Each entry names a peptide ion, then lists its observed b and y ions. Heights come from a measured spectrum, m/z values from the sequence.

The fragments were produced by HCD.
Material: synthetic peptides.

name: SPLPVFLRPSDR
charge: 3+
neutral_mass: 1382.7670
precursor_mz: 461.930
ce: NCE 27
Peak m/z	INTENSITY	Annotation
175.1190	30	y1
185.0921	110	b2
298.1761	40	b3
445.7458	20	y7 2+
495.2800	30	y8 2+
543.8063	999	y9 2+
600.3484	220	y10 2+
648.8748	30	y11 2+

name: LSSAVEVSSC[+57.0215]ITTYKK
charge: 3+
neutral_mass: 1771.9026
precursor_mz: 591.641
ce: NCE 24
Peak m/z	INTENSITY	Annotation
147.1128	20	y1
201.1234	230	b2
275.2078	20	y2
359.1925	20	b4
458.2609	20	b5
500.7602	10	y8 2+
544.2762	50	y9 2+
593.8105	90	y10 2+
640.3665	40	y5
658.3317	230	y11 2+
707.8660	240	y12 2+
743.3845	170	y13 2+
753.4505	20	y6
786.9005	999	y14 2+
830.4166	769	y15 2+
913.4811	20	y7
1000.5132	30	y8
1087.5452	90	y9
1186.6136	30	y10
1315.6562	30	y11

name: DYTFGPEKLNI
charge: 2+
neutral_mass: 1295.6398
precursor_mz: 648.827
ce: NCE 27
Peak m/z	INTENSITY	Annotation
132.1019	130	y1
246.1448	220	y2
279.0975	509	b2
357.2133	50	y6 2+
359.2289	30	y3
380.1452	529	b3
385.7240	40	y7 2+
459.2582	90	y8 2+
469.7163	20	b8 2+
487.3239	70	y4
509.7820	120	y9 2+
526.2584	20	b9 2+
527.2136	20	b4
583.2798	90	b10 2+
584.2351	100	b5
591.3137	20	y10 2+
616.3665	20	y5
713.4192	480	y6
770.4407	999	y7
917.5091	509	y8
938.4254	70	b8
1018.5568	220	y9
1051.5095	280	b9
1165.5524	120	b10

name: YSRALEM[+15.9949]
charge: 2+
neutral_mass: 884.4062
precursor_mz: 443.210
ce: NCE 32
Peak m/z	INTENSITY	Annotation
166.0532	999	y1
251.1026	40	b2
295.0958	60	y2
296.1661	20	b5 2+
407.2037	300	b3
478.2408	350	b4
591.3250	599	b5
635.3181	170	y5
720.3675	719	b6

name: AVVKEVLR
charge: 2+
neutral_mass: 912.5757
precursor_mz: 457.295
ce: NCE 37
Peak m/z	INTENSITY	Annotation
171.1128	509	b2
175.1190	310	y1
270.1812	20	b3
288.2030	70	y2
322.7081	210	y5 2+
370.2393	30	b7 2+
372.2423	90	y6 2+
387.2714	310	y3
421.7766	30	y7 2+
516.3140	909	y4
527.3188	20	b5
626.3872	20	b6
644.4090	999	y5
743.4774	859	y6
842.5458	30	y7

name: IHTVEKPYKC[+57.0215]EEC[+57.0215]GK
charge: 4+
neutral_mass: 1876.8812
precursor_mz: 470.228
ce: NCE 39
Peak m/z	INTENSITY	Annotation
147.1128	300	y1
204.1343	390	y2
251.1503	999	b2
352.1979	320	b3
364.1649	579	y3
390.8354	120	y9 3+
433.5338	30	y10 3+
451.2664	30	b4
455.6915	250	y7 2+
484.7636	30	b8 2+
493.2075	300	y4
537.2231	250	y8 2+
580.3090	50	b5
585.7495	470	y9 2+
588.9396	30	y14 3+
622.2501	240	y5
649.7970	80	y10 2+
714.3183	40	y11 2+
763.8525	40	y12 2+
782.2808	809	y6
910.3757	500	y7
1073.4391	270	y8
1170.4918	310	y9

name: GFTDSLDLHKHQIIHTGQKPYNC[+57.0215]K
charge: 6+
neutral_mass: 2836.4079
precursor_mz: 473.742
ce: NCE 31
Peak m/z	INTENSITY	Annotation
147.1128	533	y1
205.0972	355	b2
307.1435	400	y2
341.1549	444	y5 2+
405.2024	89	y6 2+
421.1718	244	b4
449.2276	111	y11 3+
469.2317	89	y7 2+
497.7424	178	y8 2+
498.2563	377	b13 3+
548.2662	311	y9 2+
575.2947	200	y14 3+
584.2497	133	y4
615.3198	89	b16 3+
616.7957	377	y10 2+
617.9930	200	y15 3+
634.3270	266	b17 3+
663.6794	222	y16 3+
673.3377	333	y11 2+
681.3025	999	y5
701.3741	155	y17 3+
729.8798	111	y12 2+
739.7164	400	y18 3+
746.8808	67	b13 2+
777.4111	111	y19 3+
793.9090	89	y13 2+
809.3975	133	y6
862.4385	111	y14 2+
994.4775	89	y8
1095.5251	67	y9

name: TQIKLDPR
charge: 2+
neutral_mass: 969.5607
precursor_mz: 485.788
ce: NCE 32
Peak m/z	INTENSITY	Annotation
175.1190	80	y1
230.1135	240	b2
272.1717	999	y2
343.1976	60	b3
471.2926	20	b4
500.2827	20	y4
584.3766	30	b5
628.3777	60	y5
699.4036	230	b6
741.4617	80	y6

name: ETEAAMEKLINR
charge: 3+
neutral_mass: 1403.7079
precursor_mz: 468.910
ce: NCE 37
Peak m/z	INTENSITY	Annotation
175.1190	290	y1
231.0975	120	b2
289.1619	300	y2
322.2161	170	y5 2+
386.7374	70	y6 2+
402.2459	649	y3
452.2577	250	y7 2+
487.7762	270	y8 2+
515.3300	999	y4
523.2948	200	y9 2+
587.8161	60	y10 2+
638.3399	10	y11 2+
643.4250	759	y5
772.4676	649	y6
903.5081	240	y7
974.5452	120	y8
1045.5823	40	y9

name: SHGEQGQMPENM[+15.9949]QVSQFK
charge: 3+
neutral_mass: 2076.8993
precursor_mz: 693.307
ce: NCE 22
Peak m/z	INTENSITY	Annotation
147.1128	40	y1
294.1812	60	y2
298.6248	10	b6 2+
362.6541	100	b7 2+
411.1623	20	b4
422.2398	10	y3
428.1743	120	b8 2+
442.2207	40	y7 2+
499.2422	80	y8 2+
509.2718	160	y4
539.2208	50	b5
541.2220	40	b10 2+
598.2435	20	b11 2+
608.3402	60	y5
612.2899	999	y10 2+
671.7612	120	b12 2+
677.8101	190	y11 2+
724.3009	390	b7
735.7905	80	b13 2+
736.3988	70	y6
785.3246	130	b14 2+
828.8407	10	b15 2+
855.3414	579	b8
883.4342	50	y7
892.8700	40	b16 2+
966.4042	50	b17 2+
997.4772	70	y8
1081.4368	50	b10
1126.5198	30	y9
1223.5725	300	y10
1354.6130	10	y11